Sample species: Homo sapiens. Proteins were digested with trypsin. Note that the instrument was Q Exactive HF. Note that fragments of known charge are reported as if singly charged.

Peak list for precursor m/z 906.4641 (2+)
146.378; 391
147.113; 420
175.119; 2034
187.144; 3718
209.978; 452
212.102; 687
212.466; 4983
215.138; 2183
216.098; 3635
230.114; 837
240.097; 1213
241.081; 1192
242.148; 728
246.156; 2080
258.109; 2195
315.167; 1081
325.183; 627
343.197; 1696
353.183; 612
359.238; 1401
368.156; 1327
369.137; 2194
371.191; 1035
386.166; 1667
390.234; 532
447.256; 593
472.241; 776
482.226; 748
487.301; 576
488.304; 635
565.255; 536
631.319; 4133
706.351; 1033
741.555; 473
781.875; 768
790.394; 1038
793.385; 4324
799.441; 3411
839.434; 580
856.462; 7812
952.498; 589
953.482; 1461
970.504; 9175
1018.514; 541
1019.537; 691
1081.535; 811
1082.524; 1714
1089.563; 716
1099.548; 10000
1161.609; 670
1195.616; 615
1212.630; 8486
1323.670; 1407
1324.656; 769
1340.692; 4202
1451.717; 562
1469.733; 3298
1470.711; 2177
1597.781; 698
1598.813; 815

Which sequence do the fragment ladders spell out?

The neutral mass calculated from the precursor m/z 906.4641 and charge 2+ is 1810.914 Da.

The y ions, taken from the C-terminus, build up from water plus a proton (19.018):
y1 175.119: +156.101 = R
y2 246.156: +71.037 = A
y3 359.238: +113.082 = L/I
y4 487.301: +128.063 = Q
y(n) 799.441: +312.140 = a gap, not read here
y(n) 856.462: +57.021 = G
y(n) 970.504: +114.042 = N
y(n) 1099.548: +129.044 = E
y(n) 1212.630: +113.082 = L/I
y(n) 1340.692: +128.062 = Q
y(n) 1469.733: +129.041 = E
y(n) 1597.781: +128.048 = Q
MH+ minus the last y ion: 214.14 = a gap that may be L/I + T (this step gives no order)

b ladder, read from the N-terminal end, beginning with a proton (1.007):
b2 215.138: +214.131 = a gap that may be L/I + T (this step gives no order)
b3 343.197: +128.059 = Q
b4 472.241: +129.044 = E

Combined: (214.131 Da)QEQLENG(312.140 Da)QLAR. These steps give only the mass of each gap. Any L could be I.

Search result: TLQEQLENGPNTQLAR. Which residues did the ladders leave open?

214.131 = TL (calculated 214.132)
312.140 = PNT (calculated 312.143)
Whole peptide: calculated 1810.917 Da, measured 1810.914.

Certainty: 99%
Fragment assignments: {"y10": 1099.548, "y9": 970.504, "y11": 1212.630, "y8": 856.462, "y12": 1340.692, "a2": 187.144, "int(NT)": 216.098, "y7": 799.441, "y13": 1469.733, "int(QE)": 258.109, "b2": 215.138, "y2": 246.156, "y1": 175.119, "y10-NH3": 1082.524, "b3": 343.197, "int(QEQ)": 386.166, "y9-NH3": 953.482, "y12-NH3": 1323.670, "y3": 359.238, "int(QEQ-H2O)": 368.156, "int(QE-H2O)": 240.097, "y14-H2O 2+": 790.394, "int(LQE)": 371.191, "int(TQ)": 230.114, "y10-H2O": 1081.535, "b4": 472.241, "int(LQ)": 242.148, "y14": 1597.781, "int(PN)": 212.102, "b3-H2O": 325.183, "int(LQE-H2O)": 353.183, "y9-H2O": 952.498, "y8-NH3": 839.434, "y4": 487.301, "y13-H2O": 1451.717}